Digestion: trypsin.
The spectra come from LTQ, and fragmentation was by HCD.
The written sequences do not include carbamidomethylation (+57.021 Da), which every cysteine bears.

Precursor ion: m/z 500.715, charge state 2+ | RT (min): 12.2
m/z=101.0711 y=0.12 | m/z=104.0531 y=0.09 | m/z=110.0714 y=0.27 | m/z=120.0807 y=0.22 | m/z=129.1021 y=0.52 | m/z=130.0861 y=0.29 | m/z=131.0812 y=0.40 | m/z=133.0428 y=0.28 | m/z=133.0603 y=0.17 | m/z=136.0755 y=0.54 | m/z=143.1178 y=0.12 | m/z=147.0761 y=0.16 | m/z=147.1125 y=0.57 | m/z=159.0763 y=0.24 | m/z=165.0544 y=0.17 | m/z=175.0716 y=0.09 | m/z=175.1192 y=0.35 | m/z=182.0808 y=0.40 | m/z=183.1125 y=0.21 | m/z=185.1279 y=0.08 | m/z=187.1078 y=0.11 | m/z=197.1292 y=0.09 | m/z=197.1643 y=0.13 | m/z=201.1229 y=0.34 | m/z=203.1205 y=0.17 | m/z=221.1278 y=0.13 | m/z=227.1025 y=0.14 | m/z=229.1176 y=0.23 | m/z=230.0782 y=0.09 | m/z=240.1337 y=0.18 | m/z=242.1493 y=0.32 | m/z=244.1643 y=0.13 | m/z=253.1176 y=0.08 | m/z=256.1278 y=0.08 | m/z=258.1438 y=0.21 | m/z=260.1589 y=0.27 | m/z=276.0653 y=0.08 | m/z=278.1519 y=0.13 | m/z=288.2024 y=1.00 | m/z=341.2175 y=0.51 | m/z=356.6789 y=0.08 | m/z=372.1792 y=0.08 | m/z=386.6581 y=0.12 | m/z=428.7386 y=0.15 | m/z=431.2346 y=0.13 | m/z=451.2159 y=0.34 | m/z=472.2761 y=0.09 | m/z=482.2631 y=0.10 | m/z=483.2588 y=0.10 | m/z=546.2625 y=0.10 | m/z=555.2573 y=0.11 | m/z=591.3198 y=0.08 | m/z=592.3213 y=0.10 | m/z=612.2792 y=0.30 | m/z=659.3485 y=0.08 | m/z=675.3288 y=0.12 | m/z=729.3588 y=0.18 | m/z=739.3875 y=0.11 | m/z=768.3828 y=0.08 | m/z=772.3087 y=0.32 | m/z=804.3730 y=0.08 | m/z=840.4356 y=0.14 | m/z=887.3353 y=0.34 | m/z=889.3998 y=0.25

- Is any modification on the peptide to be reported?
  No modifications to list.

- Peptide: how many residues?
  9 residues long.

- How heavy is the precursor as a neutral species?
  It is 999.415 Da, since (m/z − 1.00728) × 2 gives that value.

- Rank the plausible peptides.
  LDCGGGYMK
Confidence in the match: 0.99

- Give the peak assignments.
  M immonium: 104.0531
y1-H2O: 129.1021
y1-NH3: 130.0861
C(cam) immonium: 133.0428
Y immonium: 136.0755
y1: 147.1125
a2: 201.1229
b2: 229.1176
y2: 278.1519
y7++: 386.6581
y5: 555.2573
y6: 612.2792
y7: 772.3087
y8: 887.3353